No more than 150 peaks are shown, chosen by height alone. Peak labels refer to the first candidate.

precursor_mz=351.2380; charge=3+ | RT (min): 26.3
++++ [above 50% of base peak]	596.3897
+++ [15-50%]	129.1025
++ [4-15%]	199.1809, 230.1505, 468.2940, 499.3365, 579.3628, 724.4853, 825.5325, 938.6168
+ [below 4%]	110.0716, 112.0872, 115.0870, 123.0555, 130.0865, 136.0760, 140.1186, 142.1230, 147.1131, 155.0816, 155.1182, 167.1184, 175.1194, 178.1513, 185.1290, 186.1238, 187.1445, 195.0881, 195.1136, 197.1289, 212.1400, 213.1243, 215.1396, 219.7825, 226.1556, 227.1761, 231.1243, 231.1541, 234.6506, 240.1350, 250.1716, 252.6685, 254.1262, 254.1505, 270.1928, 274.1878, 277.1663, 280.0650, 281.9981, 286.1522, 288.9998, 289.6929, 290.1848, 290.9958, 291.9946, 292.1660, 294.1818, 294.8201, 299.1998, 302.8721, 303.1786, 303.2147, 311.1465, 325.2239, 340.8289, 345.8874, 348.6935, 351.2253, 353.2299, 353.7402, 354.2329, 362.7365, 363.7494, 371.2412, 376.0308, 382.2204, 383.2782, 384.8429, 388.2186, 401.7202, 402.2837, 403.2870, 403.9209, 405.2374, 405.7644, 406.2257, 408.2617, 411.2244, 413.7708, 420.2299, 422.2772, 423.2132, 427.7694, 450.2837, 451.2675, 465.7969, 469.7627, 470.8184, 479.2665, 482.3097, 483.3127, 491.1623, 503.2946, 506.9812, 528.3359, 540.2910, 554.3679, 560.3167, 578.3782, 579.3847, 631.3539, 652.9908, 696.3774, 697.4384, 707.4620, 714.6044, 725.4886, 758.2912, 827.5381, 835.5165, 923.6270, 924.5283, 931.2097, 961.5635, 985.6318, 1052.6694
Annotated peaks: imm R-NH3 (112.0872), y1-H2O (129.1025), y1-NH3 (130.0865), y1 (147.1131), int. PP-CO (167.1184), int. IT-CO (187.1445), int. PP (195.1136), int. PV (197.1289), a2 (199.1809), int. TK-H2O (212.1400), int. IT (215.1396), int. KP (226.1556), b2 (227.1761), int. TK (230.1505), int. TK isotope (231.1541), y4++ (250.1716), y5-NH3++ (290.1848), int. PPV (294.1818), y2 (303.2147), int. PVR (353.2299), y3 (402.2837), y3 isotope (403.2870), int. KPPV (422.2772), int. PPVR (450.2837), y4-NH3 (482.3097), y4-NH3 isotope (483.3127), y4 (499.3365), y5-NH3 (579.3628), y5 (596.3897), y6-NH3 (707.4620), y6 (724.4853), y6 isotope (725.4886), y7 (825.5325), y8 (938.6168)
Likeliest peptide: IITKPPVRK
Assignment confidence: 0.99
PTMs: none; Chemical formula: C49H90N14O11; Precursor error: +0.8 ppm; Bond coverage: 8 of 8; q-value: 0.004; Protein: Cytoplasmic dynein 1 light intermediate chain 1 (DYNC1LI1, Q9Y6G9); Measured neutral mass: 1050.692 Da

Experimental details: The sample originates from Homo sapiens. Experimental condition: strain: ECN90 beta-cell line; material: pancreatic beta cells; treatment: interferon-alpha; fraction: even HPLC fractions pool. Undigested sample; no protease applied. Mass spectrometer: Q Exactive HF.